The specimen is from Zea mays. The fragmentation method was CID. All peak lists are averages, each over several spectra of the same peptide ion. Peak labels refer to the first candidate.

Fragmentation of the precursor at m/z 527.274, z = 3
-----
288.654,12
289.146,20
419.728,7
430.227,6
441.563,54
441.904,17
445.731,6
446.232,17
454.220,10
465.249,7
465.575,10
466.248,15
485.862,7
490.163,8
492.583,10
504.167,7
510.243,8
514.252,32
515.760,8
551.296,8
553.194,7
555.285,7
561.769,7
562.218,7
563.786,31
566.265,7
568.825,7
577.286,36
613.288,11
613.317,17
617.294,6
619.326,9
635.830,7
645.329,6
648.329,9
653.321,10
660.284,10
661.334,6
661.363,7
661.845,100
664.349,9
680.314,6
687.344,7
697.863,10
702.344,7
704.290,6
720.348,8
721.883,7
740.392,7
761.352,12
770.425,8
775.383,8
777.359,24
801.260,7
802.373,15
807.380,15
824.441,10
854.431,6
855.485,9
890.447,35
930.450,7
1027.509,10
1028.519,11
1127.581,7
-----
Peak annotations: 289.146 y5++ | 441.563 y12+++ | 441.904 y12+++ iso1 | 445.731 y8++ | 454.220 b5 | 465.249 y13+++ | 465.575 y13+++ iso1 | 514.252 y9++ | 561.769 b11-H2O++ | 563.786 y10++ | 577.286 y5 | 613.317 y11++ | 648.329 y6 | 653.321 y12-NH3++ | 661.845 y12++ | 777.359 y7 | 890.447 y8 | 1027.509 y9 | 1028.519 y9 iso1
Sequence: DAAPVVHLEAHHAGR
Estimated probability: 99%
Alternative assignments: none found
Modifications: none; Calculated monoisotopic mass: 1578.8015 Da; Explained intensity: 54%; Cleavages seen: 9 of 14; Residues the ladder does not order: D1-A2, H11-R15